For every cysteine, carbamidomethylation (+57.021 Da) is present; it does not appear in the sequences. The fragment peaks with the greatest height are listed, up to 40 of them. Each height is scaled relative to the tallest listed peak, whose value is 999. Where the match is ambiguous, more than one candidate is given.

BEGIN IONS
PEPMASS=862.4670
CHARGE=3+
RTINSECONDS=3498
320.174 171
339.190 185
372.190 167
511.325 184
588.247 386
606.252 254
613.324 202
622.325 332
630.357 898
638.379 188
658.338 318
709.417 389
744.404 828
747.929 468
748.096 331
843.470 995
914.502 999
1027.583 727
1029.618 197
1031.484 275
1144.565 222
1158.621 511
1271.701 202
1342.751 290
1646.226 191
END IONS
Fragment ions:
m/z 630.357: y6
m/z 744.404: y7 +N
m/z 843.470: y8 +V
m/z 914.502: y9 +A
m/z 1027.583: y10 +L
m/z 1158.621: y11 +M
m/z 1271.701: y12 +L
m/z 1342.751: y13 +A
m/z 606.252: b7
m/z 1031.484: b12
m/z 1144.565: b13 +I
m/z 613.324: y6-NH3
m/z 588.247: b7-H2O
ID: SGTSMAAPALSGIVALMLAVNPGLSTR (prob. 90%)
Mods: none
Elemental formula: C111H193N31O35S2
Calculated mass: 2584.3717 Da
Explained intensity: 68%
Bonds covered: 11 of 26
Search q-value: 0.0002
Source protein: subtilisin (BN1205_045170, V4YYL6)
Protein's organism: Toxoplasma gondii
Measured neutral mass: 2584.379 Da
Order not fixed by the main ion series: S1-A7, P8-G12, P22-R27

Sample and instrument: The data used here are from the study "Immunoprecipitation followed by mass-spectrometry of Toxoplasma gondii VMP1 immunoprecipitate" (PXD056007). Sample source (organism): Toxoplasma gondii RH. Tachyzoites lysed in NP-40 buffer; anti-HA immunoprecipitation with protein A/G magnetic beads; short SDS-PAGE, in-gel trypsin digestion; LC-MS/MS on Q Exactive HF with HCD fragmentation. The sample: strain: RH TIR1; material: tachyzoites grown in human foreskin fibroblasts; genotype: VMP1 auxin-inducible degron, HA-tagged; treatment: no auxin (IAA); time: 48 h post-infection; extract: anti-HA immunoprecipitate. Proteins were proteolysed with trypsin. Mass spectrometer: Q Exactive HF. Fragmentation method: HCD.